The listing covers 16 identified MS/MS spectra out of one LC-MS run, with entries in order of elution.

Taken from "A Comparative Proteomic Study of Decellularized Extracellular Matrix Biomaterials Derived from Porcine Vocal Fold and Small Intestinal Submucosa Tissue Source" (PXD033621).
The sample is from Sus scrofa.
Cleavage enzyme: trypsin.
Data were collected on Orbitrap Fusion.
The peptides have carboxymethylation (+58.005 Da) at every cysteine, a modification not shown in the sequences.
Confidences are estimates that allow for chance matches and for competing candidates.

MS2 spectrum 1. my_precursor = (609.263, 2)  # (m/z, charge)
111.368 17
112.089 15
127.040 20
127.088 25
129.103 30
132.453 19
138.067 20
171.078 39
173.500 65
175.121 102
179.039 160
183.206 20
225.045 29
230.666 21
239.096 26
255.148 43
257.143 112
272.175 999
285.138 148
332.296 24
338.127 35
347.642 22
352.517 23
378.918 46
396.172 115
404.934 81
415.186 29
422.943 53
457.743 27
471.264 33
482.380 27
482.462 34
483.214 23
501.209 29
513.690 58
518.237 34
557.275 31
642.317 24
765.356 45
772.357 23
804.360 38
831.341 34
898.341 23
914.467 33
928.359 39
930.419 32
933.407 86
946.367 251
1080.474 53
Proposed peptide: HFESQSDDPR
Match probability: 99%
Observed mass: 1216.511 Da
Explained peaks: 272.175 -> y2, 946.367 -> b8, 285.138 -> b2, 396.172 -> b3-H2O, 257.143 -> a2, 175.121 -> y1, 933.407 -> y8, 1080.474 -> y9, 255.148 -> y2-NH3, 928.359 -> b8-H2O, 804.360 -> y7, 831.341 -> b7, 501.209 -> b4, 483.214 -> b4-H2O, 112.089 -> imm(R-NH3)

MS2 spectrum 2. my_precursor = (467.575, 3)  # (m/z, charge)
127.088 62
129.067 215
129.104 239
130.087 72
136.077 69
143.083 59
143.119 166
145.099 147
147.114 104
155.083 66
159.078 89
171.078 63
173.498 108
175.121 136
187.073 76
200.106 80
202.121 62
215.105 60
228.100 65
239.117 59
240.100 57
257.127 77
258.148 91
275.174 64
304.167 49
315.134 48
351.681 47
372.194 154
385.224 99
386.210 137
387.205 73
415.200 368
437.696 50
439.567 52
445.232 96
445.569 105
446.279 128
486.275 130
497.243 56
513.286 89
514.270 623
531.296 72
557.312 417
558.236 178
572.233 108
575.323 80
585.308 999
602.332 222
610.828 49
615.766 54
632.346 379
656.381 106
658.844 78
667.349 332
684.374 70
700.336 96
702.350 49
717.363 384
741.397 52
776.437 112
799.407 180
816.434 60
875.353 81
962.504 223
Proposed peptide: REEVAVDAQQQK
Match probability: 99%
Observed mass: 1399.703 Da
Explained peaks: 585.308 -> b5, 514.270 -> b4, 557.312 -> a5, 717.363 -> y6, 415.200 -> b3, 667.349 -> b6-NH3, 129.104 -> y1-H2O, 602.332 -> y5, 799.407 -> b7, 386.210 -> y3-NH3, 486.275 -> a4, 656.381 -> a6, 147.114 -> y1, 385.224 -> y3-H2O, 700.336 -> y6-NH3, 258.148 -> y2-NH3, 513.286 -> y4-H2O, 159.078 -> internal-DA-CO, 200.106 -> internal-AQ, 257.127 -> internal-QQ, 187.073 -> internal-DA, 387.205 -> a3, 531.296 -> y4, 130.087 -> y1-NH3, 684.374 -> b6, 275.174 -> y2, 202.121 -> y3++, 215.105 -> internal-VD, 816.434 -> y7, 497.243 -> b4-NH3, 315.134 -> internal-DAQ

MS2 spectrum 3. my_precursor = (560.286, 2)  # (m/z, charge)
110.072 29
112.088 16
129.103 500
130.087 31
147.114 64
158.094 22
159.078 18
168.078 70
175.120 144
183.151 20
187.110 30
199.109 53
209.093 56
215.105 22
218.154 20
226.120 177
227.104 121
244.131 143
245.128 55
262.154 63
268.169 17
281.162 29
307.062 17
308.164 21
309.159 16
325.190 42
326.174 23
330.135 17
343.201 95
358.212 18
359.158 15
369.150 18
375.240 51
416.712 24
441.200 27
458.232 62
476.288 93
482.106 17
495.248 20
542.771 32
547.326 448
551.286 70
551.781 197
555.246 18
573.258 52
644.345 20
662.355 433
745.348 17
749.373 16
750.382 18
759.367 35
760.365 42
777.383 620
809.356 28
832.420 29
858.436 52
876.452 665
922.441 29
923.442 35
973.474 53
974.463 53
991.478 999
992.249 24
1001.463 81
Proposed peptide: KDVDDATLSR
Match probability: 99%
Observed mass: 1118.557 Da
Explained peaks: 991.478 -> y9, 876.452 -> y8, 777.383 -> y7, 547.326 -> y5, 662.355 -> y6, 551.781 -> parent-NH3++, 226.120 -> b2-H2O, 175.120 -> y1, 244.131 -> b2, 227.104 -> b2-NH3, 343.201 -> b3, 476.288 -> y4, 551.286 -> parent-H2O++, 262.154 -> y2, 458.232 -> b4, 245.128 -> y2-NH3, 974.463 -> y9-NH3, 973.474 -> y9-H2O, 573.258 -> b5, 858.436 -> b8, 375.240 -> y3, 325.190 -> b3-H2O, 759.367 -> y7-H2O, 187.110 -> internal-DV-CO, 441.200 -> b4-NH3, 326.174 -> b3-NH3, 158.094 -> y1-NH3, 215.105 -> internal-DV, 644.345 -> y6-H2O, 555.246 -> b5-H2O, 358.212 -> y3-NH3, 330.135 -> internal-DVD, 745.348 -> b7, 112.088 -> imm(R-NH3)

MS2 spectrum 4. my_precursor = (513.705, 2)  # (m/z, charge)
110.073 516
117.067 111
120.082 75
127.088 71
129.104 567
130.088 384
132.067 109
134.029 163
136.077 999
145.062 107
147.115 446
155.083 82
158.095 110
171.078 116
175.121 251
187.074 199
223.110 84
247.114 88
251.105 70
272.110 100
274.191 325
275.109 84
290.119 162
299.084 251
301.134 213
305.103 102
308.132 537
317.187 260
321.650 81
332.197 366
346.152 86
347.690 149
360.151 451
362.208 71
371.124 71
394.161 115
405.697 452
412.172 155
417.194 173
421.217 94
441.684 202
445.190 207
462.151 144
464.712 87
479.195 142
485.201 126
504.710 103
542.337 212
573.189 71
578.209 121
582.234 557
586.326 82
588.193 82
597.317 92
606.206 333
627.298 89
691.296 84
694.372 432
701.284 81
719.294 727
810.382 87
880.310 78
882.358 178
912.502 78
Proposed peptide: GSYHCICK
Match probability: 99%
Observed mass: 1025.395 Da
Explained peaks: 136.077 -> imm(Y), 719.294 -> b6, 129.104 -> y1-H2O, 582.234 -> y4, 308.132 -> y2, 110.073 -> imm(H), 360.151 -> b6++, 147.115 -> y1, 130.088 -> y1-NH3, 606.206 -> b5, 299.084 -> internal-HC, 301.134 -> internal-YH, 445.190 -> b4, 441.684 -> y6++, 882.358 -> y6, 417.194 -> a4, 290.119 -> b3-H2O, 412.172 -> internal-HCI, 462.151 -> internal-YHC, 485.201 -> y7++, 578.209 -> a5, 117.067 -> a2, 145.062 -> b2, 504.710 -> parent-H2O++, 421.217 -> y3, 247.114 -> internal-CI-CO, 691.296 -> a6, 223.110 -> internal-SY-CO, 275.109 -> internal-CI, 588.193 -> b5-H2O, 701.284 -> b6-H2O, 880.310 -> b7, 573.189 -> internal-HCIC, 251.105 -> internal-SY

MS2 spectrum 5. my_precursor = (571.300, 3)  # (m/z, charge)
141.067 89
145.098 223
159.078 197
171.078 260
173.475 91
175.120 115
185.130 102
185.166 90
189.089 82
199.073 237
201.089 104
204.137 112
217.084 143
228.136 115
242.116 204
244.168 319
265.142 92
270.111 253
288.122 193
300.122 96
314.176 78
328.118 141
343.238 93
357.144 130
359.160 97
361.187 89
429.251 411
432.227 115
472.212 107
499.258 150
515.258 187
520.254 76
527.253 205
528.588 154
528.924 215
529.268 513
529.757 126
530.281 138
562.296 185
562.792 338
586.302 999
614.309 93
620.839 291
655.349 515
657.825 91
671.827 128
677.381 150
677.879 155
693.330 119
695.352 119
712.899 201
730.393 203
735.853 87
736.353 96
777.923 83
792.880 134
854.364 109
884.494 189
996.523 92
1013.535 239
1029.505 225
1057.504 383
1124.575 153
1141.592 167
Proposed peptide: ASEALVQETKPEPQGK
Match probability: 99%
Observed mass: 1710.878 Da
Explained peaks: 655.349 -> y6, 429.251 -> y4, 562.792 -> y10-NH3++, 620.839 -> y11++, 270.111 -> b3-H2O, 1013.535 -> y9, 712.899 -> y13++, 159.078 -> b2, 288.122 -> b3, 884.494 -> y8, 562.296 -> y10-H2O++, 1141.592 -> y10, 677.879 -> y12++ isotope, 1124.575 -> y10-NH3, 677.381 -> y12++, 204.137 -> y2, 359.160 -> b4, 141.067 -> b2-H2O, 314.176 -> internal-EAL

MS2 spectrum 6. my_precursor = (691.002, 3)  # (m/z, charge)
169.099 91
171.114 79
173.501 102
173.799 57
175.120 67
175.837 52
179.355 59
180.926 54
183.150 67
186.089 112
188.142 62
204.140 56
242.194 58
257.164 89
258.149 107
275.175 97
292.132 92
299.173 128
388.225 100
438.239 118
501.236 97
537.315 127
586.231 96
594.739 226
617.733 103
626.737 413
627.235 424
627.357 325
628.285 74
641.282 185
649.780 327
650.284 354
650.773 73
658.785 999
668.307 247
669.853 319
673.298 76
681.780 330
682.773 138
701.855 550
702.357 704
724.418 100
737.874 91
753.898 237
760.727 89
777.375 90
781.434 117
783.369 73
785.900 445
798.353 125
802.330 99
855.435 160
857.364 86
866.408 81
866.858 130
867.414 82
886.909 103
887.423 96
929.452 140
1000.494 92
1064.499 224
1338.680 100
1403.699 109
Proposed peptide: LGQSDPAPLQHQM[Oxidation]DVYQK
Match probability: 90%
Observed mass: 2069.984 Da
Explained peaks: 702.357 -> y11++ isotope, 701.855 -> y11++, 785.900 -> y13++, 669.853 -> y11-CH4SO++, 753.898 -> y13-CH4SO++, 1064.499 -> y8, 299.173 -> b3, 537.315 -> y4, 438.239 -> y3, 258.149 -> y2-NH3, 275.175 -> y2, 501.236 -> b5, 1000.494 -> y8-CH4SO, 777.375 -> y13-NH3++, 257.164 -> y2-H2O, 171.114 -> b2

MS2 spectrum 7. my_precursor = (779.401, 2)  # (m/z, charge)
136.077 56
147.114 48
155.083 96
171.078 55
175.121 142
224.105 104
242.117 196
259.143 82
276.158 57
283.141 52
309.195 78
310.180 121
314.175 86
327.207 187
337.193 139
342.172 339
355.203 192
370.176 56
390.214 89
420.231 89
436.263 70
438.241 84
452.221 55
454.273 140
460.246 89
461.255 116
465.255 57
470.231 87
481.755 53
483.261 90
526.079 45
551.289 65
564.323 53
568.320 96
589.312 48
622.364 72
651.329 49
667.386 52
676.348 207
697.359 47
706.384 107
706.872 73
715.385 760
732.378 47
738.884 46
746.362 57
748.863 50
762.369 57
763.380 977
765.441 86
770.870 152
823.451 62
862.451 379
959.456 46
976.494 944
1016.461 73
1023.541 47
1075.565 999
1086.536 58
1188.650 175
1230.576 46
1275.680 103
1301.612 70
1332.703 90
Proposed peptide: GAPGSIVNVSSQASQR
Match probability: 99%
Observed mass: 1556.787 Da
Explained peaks: 1075.565 -> y10, 763.380 -> y7, 976.494 -> y9, 715.385 -> y14++, 862.451 -> y8, 676.348 -> y6, 242.117 -> internal-PGS, 355.203 -> internal-PGSI, 327.207 -> internal-IVN, 1188.650 -> y11, 175.121 -> y1, 454.273 -> internal-PGSIV, 461.255 -> y4, 706.384 -> y14-H2O++, 224.105 -> internal-PGS-H2O, 1275.680 -> y12, 155.083 -> internal-PG, 568.320 -> internal-PGSIVN, 1332.703 -> y13, 483.261 -> b6, 390.214 -> y3, 706.872 -> y14-NH3++, 465.255 -> b6-H2O, 746.362 -> y7-NH3, 370.176 -> b5, 564.323 -> b7-H2O, 283.141 -> b4, 589.312 -> y5, 959.456 -> y9-NH3

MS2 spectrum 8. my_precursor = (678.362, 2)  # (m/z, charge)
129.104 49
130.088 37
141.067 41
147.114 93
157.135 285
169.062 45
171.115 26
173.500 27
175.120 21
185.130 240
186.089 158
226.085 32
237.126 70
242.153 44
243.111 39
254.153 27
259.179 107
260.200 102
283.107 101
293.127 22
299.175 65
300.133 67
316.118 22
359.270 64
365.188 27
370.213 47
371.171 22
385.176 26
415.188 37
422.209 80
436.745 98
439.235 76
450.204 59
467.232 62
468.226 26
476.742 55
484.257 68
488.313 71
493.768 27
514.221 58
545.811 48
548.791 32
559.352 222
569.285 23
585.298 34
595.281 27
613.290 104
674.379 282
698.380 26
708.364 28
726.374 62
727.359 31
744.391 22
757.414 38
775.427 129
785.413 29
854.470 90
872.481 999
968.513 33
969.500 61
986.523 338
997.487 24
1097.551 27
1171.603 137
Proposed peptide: ALGQNKSHTPFR
Match probability: 99%
Species: Sus scrofa
Observed mass: 1354.709 Da
Explained peaks: 872.481 -> y7, 986.523 -> y8, 157.135 -> a2, 185.130 -> b2, 186.089 -> internal-GQ, 1171.603 -> y10, 436.745 -> y7++, 854.470 -> y7-H2O, 484.257 -> b5, 300.133 -> internal-GQN, 299.175 -> internal-LGQ, 467.232 -> b5-NH3, 726.374 -> y6-H2O, 969.500 -> y8-NH3, 370.213 -> b4, 242.153 -> b3, 243.111 -> internal-QN, 968.513 -> y8-H2O, 548.791 -> y9-H2O++, 727.359 -> y6-NH3, 493.768 -> y8++, 1097.551 -> y9-NH3, 171.115 -> internal-LG, 744.391 -> y6, 175.120 -> y1

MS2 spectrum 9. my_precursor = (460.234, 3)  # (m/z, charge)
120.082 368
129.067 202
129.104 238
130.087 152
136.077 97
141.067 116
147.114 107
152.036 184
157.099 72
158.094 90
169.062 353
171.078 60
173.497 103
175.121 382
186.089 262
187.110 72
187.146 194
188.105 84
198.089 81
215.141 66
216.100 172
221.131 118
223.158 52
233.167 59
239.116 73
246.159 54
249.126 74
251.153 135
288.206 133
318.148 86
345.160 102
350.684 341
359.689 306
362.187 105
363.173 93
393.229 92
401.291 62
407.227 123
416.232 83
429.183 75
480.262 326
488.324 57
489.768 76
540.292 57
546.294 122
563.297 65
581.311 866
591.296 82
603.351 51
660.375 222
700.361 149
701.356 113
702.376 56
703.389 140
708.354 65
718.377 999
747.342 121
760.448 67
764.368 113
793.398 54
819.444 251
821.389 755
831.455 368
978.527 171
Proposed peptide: GQNTFLHTSFAR
Match probability: 99%
Observed mass: 1377.680 Da
Explained peaks: 718.377 -> y6, 581.311 -> y5, 175.121 -> y1, 831.455 -> y7, 120.082 -> imm(F), 169.062 -> b2-NH3, 350.684 -> y6-H2O++, 480.262 -> y4, 359.689 -> y6++, 186.089 -> b2, 216.100 -> internal-NT, 978.527 -> y8, 700.361 -> y6-H2O, 251.153 -> internal-LH, 407.227 -> y7-H2O++, 221.131 -> internal-TF-CO, 345.160 -> internal-NTF-H2O, 363.173 -> internal-NTF, 393.229 -> y3, 158.094 -> a2, 188.105 -> internal-NT-CO, 416.232 -> y7++, 198.089 -> internal-NT-H2O, 489.768 -> y8++, 249.126 -> internal-TF, 239.116 -> internal-HT, 563.297 -> y5-H2O, 540.292 -> y9++, 246.159 -> y2, 223.158 -> internal-LH-CO

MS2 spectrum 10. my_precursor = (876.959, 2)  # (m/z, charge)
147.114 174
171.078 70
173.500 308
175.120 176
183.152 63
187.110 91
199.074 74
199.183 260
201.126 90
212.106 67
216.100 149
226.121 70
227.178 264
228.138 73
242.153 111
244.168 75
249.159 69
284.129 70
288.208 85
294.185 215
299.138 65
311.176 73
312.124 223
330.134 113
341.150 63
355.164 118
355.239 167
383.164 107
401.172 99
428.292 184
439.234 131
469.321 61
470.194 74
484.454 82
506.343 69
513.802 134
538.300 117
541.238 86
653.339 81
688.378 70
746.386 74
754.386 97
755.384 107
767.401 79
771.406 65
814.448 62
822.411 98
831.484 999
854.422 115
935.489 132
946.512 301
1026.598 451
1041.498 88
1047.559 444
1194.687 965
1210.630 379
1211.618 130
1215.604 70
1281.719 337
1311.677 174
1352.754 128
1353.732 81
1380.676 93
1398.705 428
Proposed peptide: ILQSTYTDPNNLVFK
Match probability: 99%
Observed mass: 1751.903 Da
Explained peaks: 831.484 -> y7, 1047.559 -> y9, 1398.705 -> y12, 1210.630 -> y10, 946.512 -> y8, 227.178 -> b2, 199.183 -> a2, 294.185 -> y2, 1311.677 -> y11, 147.114 -> y1, 355.239 -> b3, 439.234 -> internal-PNNL, 688.378 -> b6-H2O, 506.343 -> y4

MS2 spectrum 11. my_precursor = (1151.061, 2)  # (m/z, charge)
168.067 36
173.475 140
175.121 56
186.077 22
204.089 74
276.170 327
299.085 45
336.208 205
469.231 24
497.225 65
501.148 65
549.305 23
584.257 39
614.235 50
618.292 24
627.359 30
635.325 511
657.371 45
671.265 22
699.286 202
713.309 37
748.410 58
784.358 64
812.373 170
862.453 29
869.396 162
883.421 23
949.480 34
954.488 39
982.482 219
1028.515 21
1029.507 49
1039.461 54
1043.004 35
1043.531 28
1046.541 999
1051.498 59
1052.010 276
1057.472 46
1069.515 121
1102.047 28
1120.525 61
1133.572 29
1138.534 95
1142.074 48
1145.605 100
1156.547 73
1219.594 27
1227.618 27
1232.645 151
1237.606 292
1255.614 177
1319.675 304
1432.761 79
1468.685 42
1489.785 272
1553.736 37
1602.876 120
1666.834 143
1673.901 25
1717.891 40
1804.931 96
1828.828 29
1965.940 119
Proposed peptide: VVHCSDLGLSSVPSNIPFDTR
Match probability: 99%
Species: Sus scrofa
Observed mass: 2300.107 Da
Explained peaks: 1046.541 -> y9, 635.325 -> y5, 276.170 -> y2, 1319.675 -> y12, 1237.606 -> b12-H2O, 1052.010 -> y19++, 1489.785 -> y14, 982.482 -> b9, 336.208 -> b3, 699.286 -> b6, 1255.614 -> b12, 812.373 -> b7, 869.396 -> b8, 1232.645 -> y11, 1666.834 -> b16, 1069.515 -> b10, 1602.876 -> y15, 1965.940 -> y18, 1145.605 -> y10, 1804.931 -> y17, 1138.534 -> b11-H2O, 1432.761 -> y13, 1156.547 -> b11, 501.148 -> internal-HCSD, 497.225 -> b4, 1051.498 -> b10-H2O, 748.410 -> y6, 175.121 -> y1, 1029.507 -> y9-NH3, 1142.074 -> parent-H2O++, 299.085 -> internal-HC, 1717.891 -> y16, 954.488 -> a9, 584.257 -> b5, 1553.736 -> b15, 1043.004 -> y19-H2O++, 949.480 -> y8, 862.453 -> y7, 1227.618 -> a12, 618.292 -> y5-NH3, 469.231 -> a4

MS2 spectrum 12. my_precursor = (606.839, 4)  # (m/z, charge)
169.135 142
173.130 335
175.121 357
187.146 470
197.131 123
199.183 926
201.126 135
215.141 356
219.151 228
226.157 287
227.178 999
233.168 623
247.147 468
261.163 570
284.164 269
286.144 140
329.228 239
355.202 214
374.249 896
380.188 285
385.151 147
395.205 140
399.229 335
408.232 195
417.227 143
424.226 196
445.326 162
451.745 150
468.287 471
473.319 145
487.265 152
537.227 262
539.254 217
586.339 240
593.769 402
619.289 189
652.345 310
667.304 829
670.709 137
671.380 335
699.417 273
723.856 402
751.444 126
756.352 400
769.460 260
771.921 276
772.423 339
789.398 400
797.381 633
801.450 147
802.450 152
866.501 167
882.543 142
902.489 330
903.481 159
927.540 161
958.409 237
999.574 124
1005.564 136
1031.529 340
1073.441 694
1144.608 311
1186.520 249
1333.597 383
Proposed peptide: LTSIPKELPSTLLELHLDYNK
Match probability: 99%
Species: Sus scrofa
Observed mass: 2423.327 Da
Explained peaks: 261.163 -> y2, 468.287 -> internal-IPKE, 187.146 -> a2, 789.398 -> y6, 215.141 -> b2, 1031.529 -> y8, 772.423 -> y13++ isotope, 399.229 -> internal-TSIP, 902.489 -> y7, 1144.608 -> y9, 652.345 -> y5, 771.921 -> y13++, 284.164 -> b3-H2O, 769.460 -> b7, 539.254 -> y4, 355.202 -> internal-PKE, 424.226 -> y3, 451.745 -> y7++, 882.543 -> b8, 395.205 -> y6++, 286.144 -> internal-PST, 670.709 -> y17+++, 1005.564 -> y17++, 751.444 -> b7-H2O, 197.131 -> b2-H2O

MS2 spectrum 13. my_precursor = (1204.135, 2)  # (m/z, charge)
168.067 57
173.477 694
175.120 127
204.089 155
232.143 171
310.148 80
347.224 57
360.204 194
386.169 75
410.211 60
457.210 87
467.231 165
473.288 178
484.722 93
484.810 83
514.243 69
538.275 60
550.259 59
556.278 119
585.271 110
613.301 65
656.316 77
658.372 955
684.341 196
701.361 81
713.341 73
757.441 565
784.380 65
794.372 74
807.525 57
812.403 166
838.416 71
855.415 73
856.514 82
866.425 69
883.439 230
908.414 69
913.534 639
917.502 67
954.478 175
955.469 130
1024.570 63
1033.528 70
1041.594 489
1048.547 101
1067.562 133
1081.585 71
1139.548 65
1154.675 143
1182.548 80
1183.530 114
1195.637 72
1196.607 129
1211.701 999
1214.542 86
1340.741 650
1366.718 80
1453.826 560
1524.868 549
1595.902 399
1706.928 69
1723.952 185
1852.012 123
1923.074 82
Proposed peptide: VGAAGEAQQAALEGLQGVVGQLQGR
Match probability: 99%
Observed mass: 2406.255 Da
Explained peaks: 1211.701 -> y12, 658.372 -> y6, 1340.741 -> y13, 913.534 -> y9, 757.441 -> y7, 1453.826 -> y14, 1524.868 -> y15, 1041.594 -> y10, 1595.902 -> y16, 883.439 -> b10, 684.341 -> b8, 360.204 -> y3, 1723.952 -> y17, 473.288 -> y4, 954.478 -> b11, 232.143 -> y2, 812.403 -> b9, 467.231 -> b6-H2O, 1154.675 -> y11, 1067.562 -> b12, 1196.607 -> b13, 175.120 -> y1, 1852.012 -> y18, 556.278 -> b7, 457.210 -> internal-EAQQ, 1923.074 -> y19, 856.514 -> y8, 1366.718 -> b15, 386.169 -> internal-GEAQ, 1195.637 -> parent-NH3++, 1081.585 -> y22-H2O++, 1706.928 -> y17-NH3, 917.502 -> y18-H2O++, 1024.570 -> y10-NH3, 538.275 -> b7-H2O

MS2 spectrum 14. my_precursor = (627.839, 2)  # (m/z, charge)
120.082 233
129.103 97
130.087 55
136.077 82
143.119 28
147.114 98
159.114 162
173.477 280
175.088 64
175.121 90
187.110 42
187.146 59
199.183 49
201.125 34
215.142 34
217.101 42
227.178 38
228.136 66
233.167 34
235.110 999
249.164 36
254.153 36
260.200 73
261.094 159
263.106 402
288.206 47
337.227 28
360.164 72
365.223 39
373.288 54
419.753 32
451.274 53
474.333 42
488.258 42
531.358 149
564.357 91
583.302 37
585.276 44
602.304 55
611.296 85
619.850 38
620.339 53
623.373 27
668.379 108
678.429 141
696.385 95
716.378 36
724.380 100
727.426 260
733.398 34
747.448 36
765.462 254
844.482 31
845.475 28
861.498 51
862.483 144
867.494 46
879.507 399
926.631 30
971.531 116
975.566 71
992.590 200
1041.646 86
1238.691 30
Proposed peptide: DFLNSFGTLLK
Match probability: 99%
Observed mass: 1253.663 Da
Explained peaks: 235.110 -> a2, 263.106 -> b2, 879.507 -> y8, 765.462 -> y7, 120.082 -> imm(F), 992.590 -> y9, 531.358 -> y5, 862.483 -> y8-NH3, 678.429 -> y6, 147.114 -> y1, 129.103 -> y1-H2O, 260.200 -> y2, 975.566 -> y9-NH3, 228.136 -> internal-LN, 187.146 -> internal-TL-CO, 130.087 -> y1-NH3, 373.288 -> y3, 861.498 -> y8-H2O, 199.183 -> internal-LL-CO, 474.333 -> y4, 227.178 -> internal-LL, 747.448 -> y7-H2O, 215.142 -> internal-TL

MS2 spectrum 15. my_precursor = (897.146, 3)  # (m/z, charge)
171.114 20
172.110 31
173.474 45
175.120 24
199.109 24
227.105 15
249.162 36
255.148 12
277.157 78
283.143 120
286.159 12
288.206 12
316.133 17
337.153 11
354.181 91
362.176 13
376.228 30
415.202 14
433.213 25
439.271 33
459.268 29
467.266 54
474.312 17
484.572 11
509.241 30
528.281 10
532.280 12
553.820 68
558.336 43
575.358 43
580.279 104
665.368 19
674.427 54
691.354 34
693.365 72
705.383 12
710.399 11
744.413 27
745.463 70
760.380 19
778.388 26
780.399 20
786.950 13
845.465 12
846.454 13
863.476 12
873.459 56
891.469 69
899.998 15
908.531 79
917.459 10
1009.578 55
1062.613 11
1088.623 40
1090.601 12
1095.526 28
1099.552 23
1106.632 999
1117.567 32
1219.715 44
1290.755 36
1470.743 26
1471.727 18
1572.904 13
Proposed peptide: YLVWESLPEPGQAIPTYAVTSVLR
Match probability: 99%
Observed mass: 2688.416 Da
Explained peaks: 1106.632 -> y10, 283.143 -> internal-PGQ, 580.279 -> internal-PEPGQA, 354.181 -> internal-PGQA, 908.531 -> y8, 277.157 -> b2, 745.463 -> y7, 891.469 -> b7, 553.820 -> y10++, 873.459 -> b7-H2O, 1009.578 -> y9, 467.266 -> internal-PGQAI, 674.427 -> y6, 1219.715 -> y11, 575.358 -> y5, 558.336 -> y5-NH3, 1088.623 -> y10-H2O, 249.162 -> a2, 1290.755 -> y12, 691.354 -> b5, 1117.567 -> b9, 376.228 -> b3, 509.241 -> internal-PEPGQ, 778.388 -> b6, 1470.743 -> b13, 433.213 -> internal-PTYA, 199.109 -> internal-PT, 175.120 -> y1, 1099.552 -> b9-H2O, 171.114 -> internal-AV, 760.380 -> b6-H2O, 474.312 -> y4, 316.133 -> internal-WE, 227.105 -> internal-PE, 899.998 -> y17++, 415.202 -> internal-VWE, 362.176 -> internal-PTY, 786.950 -> y15++, 1572.904 -> y15, 288.206 -> y2, 532.280 -> internal-PTYAV, 286.159 -> internal-VW, 863.476 -> a7

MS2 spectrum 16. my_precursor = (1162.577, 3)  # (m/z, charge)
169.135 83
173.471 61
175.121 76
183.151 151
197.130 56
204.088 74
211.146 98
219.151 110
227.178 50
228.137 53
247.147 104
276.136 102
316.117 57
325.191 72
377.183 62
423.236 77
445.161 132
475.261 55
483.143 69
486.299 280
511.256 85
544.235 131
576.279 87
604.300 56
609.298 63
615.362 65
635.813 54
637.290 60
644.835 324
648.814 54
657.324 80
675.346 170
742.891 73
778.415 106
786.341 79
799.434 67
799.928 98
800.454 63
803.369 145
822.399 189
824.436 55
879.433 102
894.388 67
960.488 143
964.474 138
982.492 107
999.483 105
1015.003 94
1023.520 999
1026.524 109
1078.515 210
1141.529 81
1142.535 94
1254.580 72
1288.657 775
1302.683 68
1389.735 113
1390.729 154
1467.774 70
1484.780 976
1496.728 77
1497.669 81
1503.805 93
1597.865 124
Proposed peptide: VFLDEAFGFDNTGTFQVLPVPLNGEYEPLEK
Match probability: 90%
Observed mass: 3484.709 Da
Explained peaks: 1484.780 -> y13, 1288.657 -> y11, 644.835 -> y11++, 486.299 -> y4, 1078.515 -> y9, 822.399 -> b7, 675.346 -> b6, 183.151 -> internal-LP-CO, 964.474 -> y8, 1597.865 -> y14, 219.151 -> a2, 778.415 -> y6, 247.147 -> b2, 276.136 -> internal-FQ, 879.433 -> b8, 799.928 -> y14++ isotope, 211.146 -> internal-LP, 1142.535 -> b10 isotope, 511.256 -> internal-PLNGE, 169.135 -> internal-PV-CO, 1497.669 -> b14-NH3, 1141.529 -> b10, 657.324 -> b6-H2O, 742.891 -> y13++, 325.191 -> internal-PLN, 1467.774 -> y13-NH3, 799.434 -> y14++, 377.183 -> internal-TFQ, 316.117 -> internal-DEA, 604.300 -> b5, 197.130 -> internal-PV, 475.261 -> b4, 228.137 -> internal-QV